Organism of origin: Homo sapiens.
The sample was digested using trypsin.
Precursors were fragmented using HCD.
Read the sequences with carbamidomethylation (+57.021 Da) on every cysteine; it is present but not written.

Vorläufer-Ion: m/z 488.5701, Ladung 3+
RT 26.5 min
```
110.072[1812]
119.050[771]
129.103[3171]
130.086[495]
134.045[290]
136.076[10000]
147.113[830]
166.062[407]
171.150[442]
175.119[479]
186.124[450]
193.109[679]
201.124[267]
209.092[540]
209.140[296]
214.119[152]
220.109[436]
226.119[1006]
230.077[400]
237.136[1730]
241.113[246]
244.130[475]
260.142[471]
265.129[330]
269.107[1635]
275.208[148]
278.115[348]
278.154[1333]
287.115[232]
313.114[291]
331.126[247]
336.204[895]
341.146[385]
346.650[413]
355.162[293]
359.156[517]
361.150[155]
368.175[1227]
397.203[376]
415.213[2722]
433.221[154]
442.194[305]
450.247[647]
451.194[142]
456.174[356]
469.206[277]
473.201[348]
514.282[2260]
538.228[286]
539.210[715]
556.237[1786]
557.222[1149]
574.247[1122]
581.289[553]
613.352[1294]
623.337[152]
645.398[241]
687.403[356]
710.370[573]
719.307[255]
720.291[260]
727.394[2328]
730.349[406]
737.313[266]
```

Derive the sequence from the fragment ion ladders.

For the precursor at m/z 488.5701 in charge state 3+, the neutral mass is 1462.688 Da.

With water plus a proton (19.018) as the starting point, the y ladder from the C-terminus reads:
y1 147.113: +128.095 = K
y2 278.154: +131.041 = M
y3 415.213: +137.059 = H
y4 514.282: +99.069 = V
y5 613.352: +99.070 = V
y6 727.394: +114.042 = N
How far from the last y ion to MH+? 736.30 = a gap (residues unknown)

With a proton (1.007) as the starting point, the b ladder from the N-terminus reads:
b2 244.130: +243.123 = possibly D + K, or R + S
b3 359.156: +115.026 = D
b4 473.201: +114.045 = N
b5 574.247: +101.046 = T
b6 737.313: +163.066 = Y

That gives [243.123 Da]DNTYNVVHMK; these steps do not settle the rest.

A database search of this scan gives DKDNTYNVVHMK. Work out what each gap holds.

DK accounts for the 243.123 gap (calc. 243.122).
Whole peptide: calculated 1462.687 Da, measured 1462.688.

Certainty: 99%
Ions assigned:
110.072,Imm-H
129.103,y1-H2O
130.086,y1-NH3
136.076,Imm-Y
147.113,y1
186.124,int(NV-CO)
209.140,int(VH-CO)
214.119,int(NV)
226.119,b2-H2O
230.077,int(DN)
237.136,int(VH)
241.113,int(HM-CO)
244.130,b2
260.142,y2-H2O
269.107,int(HM)
278.115,int(YN)
278.154,y2
313.114,int(DNT-H2O)
331.126,int(DNT)
336.204,int(VVH)
341.146,b3-H2O
359.156,b3
368.175,int(VHM)
397.203,y3-H2O
415.213,y3
450.247,int(NVVH)
456.174,b4-NH3
473.201,b4
514.282,y4
556.237,b5-H2O
557.222,b5-NH3
574.247,b5
613.352,y5
710.370,y6-NH3
719.307,b6-H2O
720.291,b6-NH3
727.394,y6
737.313,b6